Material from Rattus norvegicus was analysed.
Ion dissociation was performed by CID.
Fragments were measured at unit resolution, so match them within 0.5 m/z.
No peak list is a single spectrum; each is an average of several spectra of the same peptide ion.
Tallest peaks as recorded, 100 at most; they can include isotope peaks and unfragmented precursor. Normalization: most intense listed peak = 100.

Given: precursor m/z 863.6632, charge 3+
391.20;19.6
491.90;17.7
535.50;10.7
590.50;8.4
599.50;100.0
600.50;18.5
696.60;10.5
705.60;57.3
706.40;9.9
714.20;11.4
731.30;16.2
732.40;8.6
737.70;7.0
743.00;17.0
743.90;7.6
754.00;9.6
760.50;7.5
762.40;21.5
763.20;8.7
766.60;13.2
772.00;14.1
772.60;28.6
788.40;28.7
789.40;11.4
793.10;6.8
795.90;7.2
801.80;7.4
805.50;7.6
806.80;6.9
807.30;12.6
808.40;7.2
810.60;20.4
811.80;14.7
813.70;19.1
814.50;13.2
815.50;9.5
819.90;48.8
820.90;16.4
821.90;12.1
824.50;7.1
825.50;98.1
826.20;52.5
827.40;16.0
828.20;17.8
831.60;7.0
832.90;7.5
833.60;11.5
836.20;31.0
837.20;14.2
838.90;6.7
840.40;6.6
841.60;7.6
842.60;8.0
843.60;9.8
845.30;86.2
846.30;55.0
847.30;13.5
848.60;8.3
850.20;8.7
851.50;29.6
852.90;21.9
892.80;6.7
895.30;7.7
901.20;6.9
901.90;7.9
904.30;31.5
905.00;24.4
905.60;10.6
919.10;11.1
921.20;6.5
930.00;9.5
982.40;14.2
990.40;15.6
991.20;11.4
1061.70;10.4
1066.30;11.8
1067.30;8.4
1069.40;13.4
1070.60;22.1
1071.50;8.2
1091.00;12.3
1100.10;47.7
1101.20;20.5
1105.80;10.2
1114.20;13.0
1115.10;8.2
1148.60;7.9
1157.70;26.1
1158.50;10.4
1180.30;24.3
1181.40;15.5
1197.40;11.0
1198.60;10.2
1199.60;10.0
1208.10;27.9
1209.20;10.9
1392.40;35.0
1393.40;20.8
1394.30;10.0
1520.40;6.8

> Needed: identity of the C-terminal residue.
It is arginine (R).

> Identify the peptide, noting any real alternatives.
DC[Carbamidomethyl]SSC[Carbamidomethyl]GDHFNPDGASHGGPQDTDR
Estimated confidence: 0.99

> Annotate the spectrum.
m/z 391.20: y3
m/z 731.30: y6
m/z 788.40: y7
m/z 845.30: y8
m/z 982.40: y9
m/z 491.90: y9 2+
m/z 1069.40: y10
m/z 1197.40: y12
m/z 599.50: y12 2+
m/z 705.60: y14 2+
m/z 762.40: y15 2+
m/z 836.20: y16 2+
m/z 904.30: y17 2+
m/z 990.40: y19 2+
m/z 1070.60: y20 2+
m/z 1114.20: y21 2+
m/z 1157.70: y22 2+
m/z 825.50: y23 3+
m/z 1066.30: b9
m/z 1180.30: b10
m/z 1392.40: b12
m/z 1520.40: b14
m/z 930.00: b18 2+
m/z 1100.10: b21 2+
m/z 1208.10: b23 2+
m/z 895.30: y17-H2O 2+
m/z 1148.60: y22-H2O 2+
m/z 1091.00: b21-H2O 2+
m/z 714.20: y20 3+ or y6-NH3
m/z 732.40: y6 isotope
m/z 789.40: y7 isotope
m/z 846.30: y8 isotope
m/z 1067.30: b9 isotope
m/z 1181.40: b10 isotope
m/z 1198.60: y12 isotope
m/z 1393.40: b12 isotope